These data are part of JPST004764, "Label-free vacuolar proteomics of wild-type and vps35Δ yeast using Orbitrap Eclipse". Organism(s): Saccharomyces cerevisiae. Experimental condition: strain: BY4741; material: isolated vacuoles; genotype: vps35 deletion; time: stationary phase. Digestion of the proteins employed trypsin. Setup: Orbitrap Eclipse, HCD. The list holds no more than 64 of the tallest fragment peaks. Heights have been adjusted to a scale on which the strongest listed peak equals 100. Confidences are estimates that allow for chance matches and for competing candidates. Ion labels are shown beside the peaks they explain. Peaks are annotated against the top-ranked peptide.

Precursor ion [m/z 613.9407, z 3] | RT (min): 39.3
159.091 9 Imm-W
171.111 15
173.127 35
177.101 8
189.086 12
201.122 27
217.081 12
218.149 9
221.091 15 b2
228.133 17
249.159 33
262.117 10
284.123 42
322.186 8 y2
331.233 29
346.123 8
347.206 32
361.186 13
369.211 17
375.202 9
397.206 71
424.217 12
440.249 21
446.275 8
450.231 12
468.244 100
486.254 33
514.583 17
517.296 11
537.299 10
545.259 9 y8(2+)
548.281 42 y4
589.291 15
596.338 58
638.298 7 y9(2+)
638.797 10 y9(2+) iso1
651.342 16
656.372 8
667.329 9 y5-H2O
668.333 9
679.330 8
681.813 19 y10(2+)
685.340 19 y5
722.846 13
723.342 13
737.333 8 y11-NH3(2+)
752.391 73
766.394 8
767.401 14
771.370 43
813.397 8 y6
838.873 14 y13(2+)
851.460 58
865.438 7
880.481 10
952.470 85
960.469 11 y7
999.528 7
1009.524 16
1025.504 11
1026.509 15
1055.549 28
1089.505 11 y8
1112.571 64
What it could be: {"YGEQSWEFQHPEFR": "90%"}
Calculated monoisotopic mass: 1838.8012 Da | Error: -0.5 ppm | From protein: Transcription factor SKN7 (SKN7, P38889) | Species: Saccharomyces cerevisiae | Order taken from the database: E3-Q4, P11-E12, F13-R14
Likely also present: IGGFVTNLNYK (2+), giving b2 171.111, b3 228.133, b4 375.202, y3 424.217, y4 537.299, y5 651.342, y6 752.391, y7 851.460, y9 1055.549, y10 1112.571